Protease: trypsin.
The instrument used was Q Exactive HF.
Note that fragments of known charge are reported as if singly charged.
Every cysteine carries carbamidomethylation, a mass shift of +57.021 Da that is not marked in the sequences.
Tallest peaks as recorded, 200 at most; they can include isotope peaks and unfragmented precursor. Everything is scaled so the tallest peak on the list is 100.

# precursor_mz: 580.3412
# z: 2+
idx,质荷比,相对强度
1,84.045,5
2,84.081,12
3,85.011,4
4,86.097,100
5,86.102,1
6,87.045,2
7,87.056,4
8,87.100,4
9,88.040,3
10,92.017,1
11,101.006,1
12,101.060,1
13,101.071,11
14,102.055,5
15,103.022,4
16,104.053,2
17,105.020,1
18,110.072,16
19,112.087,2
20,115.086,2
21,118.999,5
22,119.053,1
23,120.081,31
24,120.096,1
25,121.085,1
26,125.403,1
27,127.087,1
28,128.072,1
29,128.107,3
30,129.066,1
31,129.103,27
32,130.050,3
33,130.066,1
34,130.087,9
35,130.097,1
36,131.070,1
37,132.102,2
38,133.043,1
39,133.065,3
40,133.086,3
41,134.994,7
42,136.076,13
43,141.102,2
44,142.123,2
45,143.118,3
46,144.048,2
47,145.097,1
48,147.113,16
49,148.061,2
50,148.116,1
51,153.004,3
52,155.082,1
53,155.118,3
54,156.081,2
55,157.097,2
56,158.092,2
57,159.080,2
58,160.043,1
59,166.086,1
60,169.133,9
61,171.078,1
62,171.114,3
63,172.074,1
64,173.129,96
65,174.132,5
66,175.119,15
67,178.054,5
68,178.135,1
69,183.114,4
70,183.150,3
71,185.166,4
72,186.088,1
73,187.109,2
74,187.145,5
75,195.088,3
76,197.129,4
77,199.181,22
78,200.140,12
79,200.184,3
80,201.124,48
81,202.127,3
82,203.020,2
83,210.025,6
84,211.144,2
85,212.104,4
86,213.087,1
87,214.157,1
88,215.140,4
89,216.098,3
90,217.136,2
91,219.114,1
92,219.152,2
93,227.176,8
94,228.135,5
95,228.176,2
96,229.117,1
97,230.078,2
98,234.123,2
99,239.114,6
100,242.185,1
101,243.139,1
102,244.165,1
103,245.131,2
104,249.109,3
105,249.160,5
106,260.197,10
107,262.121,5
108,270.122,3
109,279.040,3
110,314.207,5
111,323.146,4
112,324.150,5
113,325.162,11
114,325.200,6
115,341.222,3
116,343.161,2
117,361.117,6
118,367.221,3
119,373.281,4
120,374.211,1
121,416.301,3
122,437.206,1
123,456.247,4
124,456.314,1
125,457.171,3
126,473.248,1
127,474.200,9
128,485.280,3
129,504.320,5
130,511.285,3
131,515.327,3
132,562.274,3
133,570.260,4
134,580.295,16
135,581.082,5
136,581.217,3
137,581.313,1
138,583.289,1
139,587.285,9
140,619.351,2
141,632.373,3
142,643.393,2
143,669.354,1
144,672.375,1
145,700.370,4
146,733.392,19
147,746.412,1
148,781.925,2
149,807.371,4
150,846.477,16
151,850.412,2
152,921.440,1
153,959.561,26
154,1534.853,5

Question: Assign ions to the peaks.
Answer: y1 at 147.113 | y2 at 260.197 | y3 at 373.281 | y4 at 504.320 | y5 at 619.351 | y6 at 733.392 | y7 at 846.477 | y8 at 959.561 | b2 at 201.124 | b3 at 314.207 | y1-H2O at 129.103 | y1-NH3 at 130.087 | y2-H2O at 242.185 | b2-H2O at 183.114 | a2 at 173.129 | internal LL-CO at 199.181 | internal LN-CO at 200.140 | internal MI-CO at 217.136 | internal LL at 227.176 | internal LN at 228.135 | internal ND at 230.078 | internal MI at 245.131 | internal LLN at 341.222 | internal LND at 343.161 | internal NDM at 361.117 | internal LLND at 456.247 | internal LNDM at 474.200 | immonium K-NH3 at 84.081 | immonium L/I at 86.097 | immonium N at 87.056 | immonium D at 88.040 | immonium M at 104.053 | y1 isotope at 148.116 | a2 isotope at 174.132 | internal LL-CO isotope at 200.184 | b2 isotope at 202.127

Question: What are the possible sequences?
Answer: TVLLNDMIIK
Confidence: 0.99

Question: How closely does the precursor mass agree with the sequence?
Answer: The theoretical value, m/z 580.3414, yields a relative error of -0.3 ppm.

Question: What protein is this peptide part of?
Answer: RNA exonuclease 1 (RNH70, P53331, Saccharomyces cerevisiae), residues 403 to 412.

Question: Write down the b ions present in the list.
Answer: b2 and b3.